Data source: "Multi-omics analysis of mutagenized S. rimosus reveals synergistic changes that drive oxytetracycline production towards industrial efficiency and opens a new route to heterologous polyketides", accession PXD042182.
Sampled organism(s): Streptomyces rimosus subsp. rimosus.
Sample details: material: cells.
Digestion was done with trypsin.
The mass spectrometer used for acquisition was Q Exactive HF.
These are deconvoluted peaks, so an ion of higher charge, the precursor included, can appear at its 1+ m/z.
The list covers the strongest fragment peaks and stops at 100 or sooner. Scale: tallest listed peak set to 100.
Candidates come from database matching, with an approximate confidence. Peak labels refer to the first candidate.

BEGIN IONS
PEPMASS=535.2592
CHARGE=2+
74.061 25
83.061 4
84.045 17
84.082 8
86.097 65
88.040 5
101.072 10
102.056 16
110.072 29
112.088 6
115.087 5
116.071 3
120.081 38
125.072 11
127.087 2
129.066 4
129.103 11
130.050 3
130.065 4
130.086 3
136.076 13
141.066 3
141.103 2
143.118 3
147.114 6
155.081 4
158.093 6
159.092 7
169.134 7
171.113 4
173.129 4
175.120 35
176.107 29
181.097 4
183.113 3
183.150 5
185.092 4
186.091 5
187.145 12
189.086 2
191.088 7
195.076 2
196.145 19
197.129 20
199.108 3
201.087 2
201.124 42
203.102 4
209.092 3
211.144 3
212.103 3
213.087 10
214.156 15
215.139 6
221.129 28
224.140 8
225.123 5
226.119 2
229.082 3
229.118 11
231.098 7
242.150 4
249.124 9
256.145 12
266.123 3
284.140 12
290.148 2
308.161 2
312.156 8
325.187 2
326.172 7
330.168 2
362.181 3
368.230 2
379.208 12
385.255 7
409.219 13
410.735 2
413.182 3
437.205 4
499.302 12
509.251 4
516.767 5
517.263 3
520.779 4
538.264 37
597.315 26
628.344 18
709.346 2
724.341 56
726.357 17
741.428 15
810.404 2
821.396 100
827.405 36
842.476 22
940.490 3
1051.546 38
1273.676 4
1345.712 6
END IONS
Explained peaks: y1+ +R = 175.120; y3+ +YA = 409.219; y4+ +E = 538.264; y5+ +W = 724.341; y6+ +P = 821.396; b2+ +FT = 249.124; y1-NH3+ = 158.093; a2+ = 221.129; int PWE = 413.182; imm. T = 74.061; imm. E-H2O = 84.045; imm. E = 102.056; imm. R-NH3 = 112.088; imm. F = 120.081; imm. Y = 136.076; imm. W = 159.092
Likeliest peptide: FTPWEYAR - high, 99%
PTMs: none
Chemical formula: C52H68N12O13
Calculated monoisotopic mass: 1068.5029 Da
Error: +0.9 ppm
Matched intensity: 36%
Bonds covered: 5 of 7
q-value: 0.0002
Protein's organism: Streptomyces rimosus
Precursor neutral mass: 1068.504 Da
Residues the ladder does not order: F1-T2, Y6-A7